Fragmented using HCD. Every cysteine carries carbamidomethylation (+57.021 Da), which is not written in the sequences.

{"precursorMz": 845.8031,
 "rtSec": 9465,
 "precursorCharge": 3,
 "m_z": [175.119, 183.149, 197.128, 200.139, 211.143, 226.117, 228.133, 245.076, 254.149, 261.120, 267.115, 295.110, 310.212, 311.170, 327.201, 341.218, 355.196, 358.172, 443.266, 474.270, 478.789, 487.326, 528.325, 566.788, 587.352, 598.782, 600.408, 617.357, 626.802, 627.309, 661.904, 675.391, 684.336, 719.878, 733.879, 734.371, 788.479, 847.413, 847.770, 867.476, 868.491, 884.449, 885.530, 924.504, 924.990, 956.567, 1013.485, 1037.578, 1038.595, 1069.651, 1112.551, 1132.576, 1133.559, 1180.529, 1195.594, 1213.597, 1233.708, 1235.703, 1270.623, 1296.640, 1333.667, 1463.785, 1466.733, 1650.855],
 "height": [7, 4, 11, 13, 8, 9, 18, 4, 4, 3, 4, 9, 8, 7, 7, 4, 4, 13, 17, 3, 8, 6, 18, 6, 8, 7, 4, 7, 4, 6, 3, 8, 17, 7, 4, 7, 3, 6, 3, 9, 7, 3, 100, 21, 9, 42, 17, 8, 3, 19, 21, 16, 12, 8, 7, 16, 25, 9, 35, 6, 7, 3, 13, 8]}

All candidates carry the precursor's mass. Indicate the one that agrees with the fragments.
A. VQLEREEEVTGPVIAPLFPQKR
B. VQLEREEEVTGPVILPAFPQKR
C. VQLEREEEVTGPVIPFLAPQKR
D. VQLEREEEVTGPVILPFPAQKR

Choose A, VQLEREEEVTGPVIAPLFPQKR.

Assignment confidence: near certain
Peak annotations:
175.119: y1
183.149: int PL-CO
197.128: int PV
200.139: a2
211.143: int PL
226.117: int PQ
228.133: b2
254.149: int GPV
310.212: int PVI
341.218: b3
355.196: int VTGP
443.266: y7²⁺
478.789: y8²⁺
528.325: y4
598.782: b10-NH3²⁺
626.802: b11-H2O²⁺
627.309: b11-NH3²⁺
661.904: y12²⁺
675.391: y5
684.336: b12²⁺
733.879: b13²⁺
788.479: y6
868.491: y7-NH3
884.449: b7
885.530: y7
956.567: y8
1013.485: b8
1069.651: y9
1112.551: b9
1195.594: b10-H2O
1213.597: b10
1270.623: b11
1466.733: b13
1650.855: b15